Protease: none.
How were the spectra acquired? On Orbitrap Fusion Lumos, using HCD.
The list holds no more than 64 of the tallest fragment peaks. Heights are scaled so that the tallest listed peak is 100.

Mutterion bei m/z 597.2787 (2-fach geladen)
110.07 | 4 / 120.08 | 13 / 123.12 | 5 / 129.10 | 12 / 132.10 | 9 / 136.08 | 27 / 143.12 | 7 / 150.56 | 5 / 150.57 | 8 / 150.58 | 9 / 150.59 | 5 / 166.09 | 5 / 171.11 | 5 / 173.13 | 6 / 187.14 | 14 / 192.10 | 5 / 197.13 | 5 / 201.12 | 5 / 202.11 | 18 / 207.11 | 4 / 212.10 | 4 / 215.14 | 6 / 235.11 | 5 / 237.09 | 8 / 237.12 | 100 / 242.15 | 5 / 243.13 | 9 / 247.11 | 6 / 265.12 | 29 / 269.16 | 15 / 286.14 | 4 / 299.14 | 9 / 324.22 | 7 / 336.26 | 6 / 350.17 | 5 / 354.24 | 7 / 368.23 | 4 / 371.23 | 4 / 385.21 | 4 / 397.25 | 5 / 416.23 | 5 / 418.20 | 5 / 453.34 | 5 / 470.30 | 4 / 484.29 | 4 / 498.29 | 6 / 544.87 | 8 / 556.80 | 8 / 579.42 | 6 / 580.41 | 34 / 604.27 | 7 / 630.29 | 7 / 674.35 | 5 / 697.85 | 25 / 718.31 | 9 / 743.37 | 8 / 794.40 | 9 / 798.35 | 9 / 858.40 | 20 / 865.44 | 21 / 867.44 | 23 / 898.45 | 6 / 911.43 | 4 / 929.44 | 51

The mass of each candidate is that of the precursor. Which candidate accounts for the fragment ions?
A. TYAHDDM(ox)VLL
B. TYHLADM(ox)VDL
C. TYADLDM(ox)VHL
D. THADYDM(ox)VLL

TYADLDM(ox)VHL (C).

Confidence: high, 99%
Peak labels:
132.10  y1
269.16  y2
368.23  y3
630.29  y5
743.37  y6
858.40  y7
929.44  y8
265.12  b2
794.40  y7-CH4SO
865.44  y8-CH4SO
911.43  y8-H2O
247.11  b2-H2O
237.12  a2
207.11  internal YA-CO
235.11  internal YA
110.07  Imm-H
136.08  Imm-Y